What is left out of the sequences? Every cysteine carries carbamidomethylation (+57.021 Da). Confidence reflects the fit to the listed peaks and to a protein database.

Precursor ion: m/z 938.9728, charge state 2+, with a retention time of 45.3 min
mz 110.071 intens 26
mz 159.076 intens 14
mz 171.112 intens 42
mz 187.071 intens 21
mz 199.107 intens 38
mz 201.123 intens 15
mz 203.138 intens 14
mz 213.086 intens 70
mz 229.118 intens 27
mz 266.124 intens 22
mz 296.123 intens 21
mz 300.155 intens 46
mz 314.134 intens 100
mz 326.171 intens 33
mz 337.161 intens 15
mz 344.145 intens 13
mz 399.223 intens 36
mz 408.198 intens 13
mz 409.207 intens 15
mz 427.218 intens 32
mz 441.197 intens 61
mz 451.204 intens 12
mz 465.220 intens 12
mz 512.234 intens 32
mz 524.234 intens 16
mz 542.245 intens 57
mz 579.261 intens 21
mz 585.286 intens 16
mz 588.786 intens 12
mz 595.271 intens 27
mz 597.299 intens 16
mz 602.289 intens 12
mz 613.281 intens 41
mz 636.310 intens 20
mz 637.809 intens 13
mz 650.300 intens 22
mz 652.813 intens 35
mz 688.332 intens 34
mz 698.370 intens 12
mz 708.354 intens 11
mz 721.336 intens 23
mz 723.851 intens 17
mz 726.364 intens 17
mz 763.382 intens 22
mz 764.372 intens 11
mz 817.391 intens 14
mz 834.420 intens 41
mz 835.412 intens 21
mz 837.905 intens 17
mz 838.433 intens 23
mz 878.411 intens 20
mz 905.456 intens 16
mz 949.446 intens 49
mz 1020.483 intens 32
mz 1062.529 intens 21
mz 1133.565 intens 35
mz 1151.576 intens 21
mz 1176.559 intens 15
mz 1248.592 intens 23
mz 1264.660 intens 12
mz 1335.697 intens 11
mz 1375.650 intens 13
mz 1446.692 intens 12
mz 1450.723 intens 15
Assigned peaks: 110.07 immonium H, 159.08 int DA-CO, 171.11 a2, 187.07 int DA, 199.11 b2, 201.12 int DL-CO, 203.14 y2, 213.09 int PD, 229.12 int DL, 266.12 int QH, 296.12 b3-H2O, 300.16 y3-H2O, 314.13 b3, 326.17 int PDL, 337.16 int AQH, 344.15 int DLD, 399.22 a4, 408.20 int HQAA, 409.21 b4-H2O, 427.22 b4, 441.20 int PDLD, 451.20 int NAQH, 465.22 int AQHQ, 512.23 int PDLDA, 524.23 b5-H2O, 542.25 b5, 585.29 a6, 588.79 b11^2, 595.27 b6-H2O, 613.28 b6, 652.81 b12^2, 688.33 b13^2, 698.37 a7, 708.35 b7-H2O, 723.85 b14^2, 726.36 b7, 837.91 b16^2, 838.43 y8, 1133.57 y11-H2O, 1151.58 y11, 1176.56 b11, 1264.66 y12, 1335.70 y13, 1375.65 b13, 1446.69 b14, 1450.72 y14
Candidate sequences:
  TPDLDAINAQHQAALDAL - 0.99
Monoisotopic mass: 1875.9327 Da | Precursor mass error: -0.9 ppm | Explained intensity: 75% | Neutral mass: 1875.931 Da | Order not fixed by the main ion series: T1-P2, N8-Q10, L15-D16, A17-L18

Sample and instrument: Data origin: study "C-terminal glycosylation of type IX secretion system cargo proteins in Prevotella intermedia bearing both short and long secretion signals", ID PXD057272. Material from Prevotella intermedia ATCC 25611 = DSM 20706 was analysed. The protein sample was treated with trypsin for digestion. Analysis was carried out on Orbitrap Fusion Lumos.